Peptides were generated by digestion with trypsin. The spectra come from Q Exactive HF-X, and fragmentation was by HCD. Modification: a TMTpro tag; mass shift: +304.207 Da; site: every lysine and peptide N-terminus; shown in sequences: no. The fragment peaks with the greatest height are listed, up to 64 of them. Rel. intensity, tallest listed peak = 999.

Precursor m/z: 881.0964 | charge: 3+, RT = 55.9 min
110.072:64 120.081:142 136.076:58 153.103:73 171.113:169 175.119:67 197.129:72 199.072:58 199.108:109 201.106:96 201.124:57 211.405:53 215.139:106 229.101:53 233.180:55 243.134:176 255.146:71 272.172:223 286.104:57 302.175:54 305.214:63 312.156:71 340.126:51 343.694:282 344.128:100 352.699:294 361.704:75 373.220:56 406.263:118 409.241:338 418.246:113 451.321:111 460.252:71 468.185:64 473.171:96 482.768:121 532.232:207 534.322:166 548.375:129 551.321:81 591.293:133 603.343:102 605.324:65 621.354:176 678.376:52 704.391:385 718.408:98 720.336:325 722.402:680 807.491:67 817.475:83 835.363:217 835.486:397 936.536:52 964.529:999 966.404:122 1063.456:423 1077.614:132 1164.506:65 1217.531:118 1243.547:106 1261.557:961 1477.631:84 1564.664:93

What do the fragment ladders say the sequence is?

A precursor at m/z 881.0964 with charge 3+ means a neutral mass of 2640.267 Da.

Reading the y ions from the C-terminus, with water plus a proton (19.018) as the start:
y1 175.119: +156.101 = R
y2 272.172: +97.053 = P
y3 373.220: +101.048 = T
y4 460.252: +87.032 = S
y5 591.293: +131.041 = M
y6 720.336: +129.043 = E
y7 835.363: +115.027 = D
y8 966.404: +131.041 = M
y9 1063.456: +97.052 = P
y10 1164.506: +101.050 = T
y11 1261.557: +97.051 = P
y13 1477.631: +216.074 = a mass that would fit C + L/I, or D + T, or E + S
y14 1564.664: +87.033 = S
Final y -> MH+: 1076.61 = an unresolved gap

The b series is read from the N-terminus and starts from a proton (1.007):
b1 406.263: +405.256 = T with the terminal +304.21
b2 534.322: +128.059 = Q
b3 621.354: +87.032 = S
b4 722.402: +101.048 = T
b5 835.486: +113.084 = L/I
b6 964.529: +129.043 = E
b7 1077.614: +113.085 = L/I

Sequence with mass gaps: TQSTLELS<gap 216.074>PTPMDEMSTPR. Read L as L or I.

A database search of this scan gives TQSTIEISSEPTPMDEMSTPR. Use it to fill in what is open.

SE weighs 216.075, for the gap of 216.074.
The peptide's calculated mass is 2640.258 Da.

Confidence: very strong
Peak labels: 964.529 b6, 1261.557 y11, 722.402 b4, 1063.456 y9, 835.486 b5, 704.391 b4-18, 720.336 y6, 272.172 y2, 835.363 y7, 532.232 y9^2, 243.134 int IE, 621.354 b3, 171.113 int PT-28, 534.322 b2, 591.293 y5, 1077.614 b7, 966.404 y8, 406.263 b1, 199.108 int PT, 1243.547 y11-18, 215.139 int TI, 603.343 b3-18, 344.128 int PMD, 473.171 int PMDE, 201.106 int PM-28, 1564.664 y14, 1477.631 y13, 817.475 b5-18, 197.129 int TI-18, 255.146 y2-17, 460.252 y4, 175.119 y1, 807.491 a5, 1164.506 y10, 305.214 tag ion, 201.124 int IS, 373.220 y3, 229.101 int PM, 936.536 a6